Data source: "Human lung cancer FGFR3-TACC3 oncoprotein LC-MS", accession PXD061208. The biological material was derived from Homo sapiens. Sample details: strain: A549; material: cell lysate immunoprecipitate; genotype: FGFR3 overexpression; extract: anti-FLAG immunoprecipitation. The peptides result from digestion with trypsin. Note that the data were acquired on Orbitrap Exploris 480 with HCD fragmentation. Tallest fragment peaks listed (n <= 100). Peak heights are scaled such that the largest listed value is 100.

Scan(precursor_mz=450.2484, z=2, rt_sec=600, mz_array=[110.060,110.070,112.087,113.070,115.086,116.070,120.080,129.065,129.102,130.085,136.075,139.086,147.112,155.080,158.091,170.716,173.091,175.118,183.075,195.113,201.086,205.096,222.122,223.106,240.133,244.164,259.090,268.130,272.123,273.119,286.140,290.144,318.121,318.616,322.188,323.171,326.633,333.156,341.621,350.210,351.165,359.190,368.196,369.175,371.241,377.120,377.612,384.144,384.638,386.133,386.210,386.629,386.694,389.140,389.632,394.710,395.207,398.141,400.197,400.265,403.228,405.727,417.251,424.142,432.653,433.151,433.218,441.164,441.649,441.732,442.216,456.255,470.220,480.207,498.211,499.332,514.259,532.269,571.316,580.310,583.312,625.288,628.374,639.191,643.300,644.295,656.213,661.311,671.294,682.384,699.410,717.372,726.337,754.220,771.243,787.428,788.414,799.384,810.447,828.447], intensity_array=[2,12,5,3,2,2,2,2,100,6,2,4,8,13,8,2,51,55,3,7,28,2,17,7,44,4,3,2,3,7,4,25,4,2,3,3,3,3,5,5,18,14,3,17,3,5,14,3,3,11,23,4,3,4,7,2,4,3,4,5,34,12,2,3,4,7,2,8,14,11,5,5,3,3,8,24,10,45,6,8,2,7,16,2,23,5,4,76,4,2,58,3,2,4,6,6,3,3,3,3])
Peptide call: AEAEVRPK (confident)
Modifications: none
Elemental formula: C38H66N12O13
Monoisotopic mass: 898.4872 Da
Explained intensity: 33%
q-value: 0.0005
Species: Homo sapiens
Order taken from the database: none
Interpreted peaks: 112.087 immonium R-NH3 | 129.102 y1-H2O | 130.085 y1-NH3 | 147.112 y1 | 173.091 a2 | 183.075 b2-H2O | 201.086 b2 | 244.164 y2 | 272.123 b3 | 350.210 y6++ | 400.265 y3 | 405.727 y7-H2O++ | 441.732 parent-NH3++ | 456.255 internal-AEVR | 499.332 y4 | 628.374 y5 | 682.384 y6-NH3 | 699.410 y6 | 810.447 y7-H2O | 828.447 y7